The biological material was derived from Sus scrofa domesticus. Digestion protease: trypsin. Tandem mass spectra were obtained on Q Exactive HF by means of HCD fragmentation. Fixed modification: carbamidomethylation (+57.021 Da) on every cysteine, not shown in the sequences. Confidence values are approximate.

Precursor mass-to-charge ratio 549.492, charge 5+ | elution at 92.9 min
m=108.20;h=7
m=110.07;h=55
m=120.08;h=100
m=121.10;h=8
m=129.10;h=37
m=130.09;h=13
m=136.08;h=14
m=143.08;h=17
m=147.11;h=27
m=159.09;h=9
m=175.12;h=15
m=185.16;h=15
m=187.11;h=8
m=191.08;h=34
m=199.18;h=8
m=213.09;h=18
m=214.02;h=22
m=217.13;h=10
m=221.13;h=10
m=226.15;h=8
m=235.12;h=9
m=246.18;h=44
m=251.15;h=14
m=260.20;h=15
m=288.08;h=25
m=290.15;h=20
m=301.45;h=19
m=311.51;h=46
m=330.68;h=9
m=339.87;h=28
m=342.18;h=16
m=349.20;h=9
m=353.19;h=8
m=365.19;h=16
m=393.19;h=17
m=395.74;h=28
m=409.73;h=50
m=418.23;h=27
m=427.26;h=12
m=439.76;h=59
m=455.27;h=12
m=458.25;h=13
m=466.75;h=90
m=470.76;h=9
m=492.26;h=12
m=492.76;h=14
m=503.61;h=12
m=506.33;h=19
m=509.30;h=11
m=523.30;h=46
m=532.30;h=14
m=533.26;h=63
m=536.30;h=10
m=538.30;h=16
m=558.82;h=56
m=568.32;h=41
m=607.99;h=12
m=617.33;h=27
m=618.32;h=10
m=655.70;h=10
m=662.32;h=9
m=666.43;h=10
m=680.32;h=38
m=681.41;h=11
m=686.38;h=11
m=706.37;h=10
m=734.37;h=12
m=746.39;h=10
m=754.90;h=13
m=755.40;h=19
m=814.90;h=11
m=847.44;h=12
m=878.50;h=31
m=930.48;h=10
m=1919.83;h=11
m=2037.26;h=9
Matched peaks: y1 = 147.11 | y2 = 246.18 | y4 = 418.23 | y5 = 533.26 | y6 = 680.32 | y11²⁺ = 618.32 | b5 = 568.32 | b6 = 681.41 | b7²⁺ = 409.73 | b8²⁺ = 466.75 | b8³⁺ = 311.51 | b9²⁺ = 523.30 | b9³⁺ = 349.20 | b10²⁺ = 558.82 | b13²⁺ = 686.38 | b14²⁺ = 754.90 | b14³⁺ = 503.61 | b17³⁺ = 617.33 | y1-H2O = 129.10 | y1-NH3 = 130.09 | b8-NH3²⁺ = 458.25 | b14-NH3²⁺ = 746.39 | internal KP = 226.15 | internal LH = 251.15 | internal N(deam)GD = 288.08 | internal PPF = 342.18 | internal LHN = 365.19 | internal PGTH = 393.19 | internal PPFL = 455.27 | imm(H) = 110.07 | imm(F) = 120.08 | b14²⁺ iso1 = 755.40
Possible sequences:
1. RKPADLHNLAPGTHPPFLTFN(deam)GDVK (0.99)
Modifications: deamidation on N21 | Elemental formula: C125H191N35O35 | Explained intensity: 60% | Bond coverage: 14 of 24 | Order not fixed by the main ion series: R1-D5, P11-T13, P15-F17, L18-T19, G22-D23